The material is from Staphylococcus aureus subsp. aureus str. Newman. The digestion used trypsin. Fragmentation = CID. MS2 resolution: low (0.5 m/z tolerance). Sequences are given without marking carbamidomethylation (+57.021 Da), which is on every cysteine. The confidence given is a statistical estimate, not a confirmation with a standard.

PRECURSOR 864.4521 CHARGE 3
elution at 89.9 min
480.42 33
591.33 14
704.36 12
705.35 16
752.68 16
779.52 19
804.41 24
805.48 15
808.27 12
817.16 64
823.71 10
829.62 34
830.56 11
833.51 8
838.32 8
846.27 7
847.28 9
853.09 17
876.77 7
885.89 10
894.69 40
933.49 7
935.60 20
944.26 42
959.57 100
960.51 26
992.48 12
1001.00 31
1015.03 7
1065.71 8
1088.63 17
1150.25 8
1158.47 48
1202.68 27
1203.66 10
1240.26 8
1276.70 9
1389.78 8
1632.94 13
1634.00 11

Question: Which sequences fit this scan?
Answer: IYDAELVETNKINEPGTIIETTK - 0.99

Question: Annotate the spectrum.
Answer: 480.42 [y9++]; 591.33 [y5]; 704.36 [y6]; 705.35 [b6]; 752.68 [b13++]; 779.52 [y14++]; 804.41 [b7]; 805.48 [y7]; 817.16 [b14++]; 829.62 [y15++]; 894.69 [y16++]; 933.49 [b8]; 944.26 [y17++]; 959.57 [y9]; 960.51 [y9 M+1]; 1001.00 [b18++ or y18++]; 1088.63 [y10]; 1158.47 [y21++]; 1202.68 [y11]; 1203.66 [y11 M+1]; 1276.70 [b11]; 1389.78 [b12]; 1632.94 [b14]; 1634.00 [b14 M+1]

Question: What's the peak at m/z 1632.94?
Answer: Peak m/z 1632.94 -> b14: the first 14 residues (IYDAELVETNKINE), charge 1+.

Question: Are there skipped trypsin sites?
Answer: No cut occurred after K11, so the count is 1.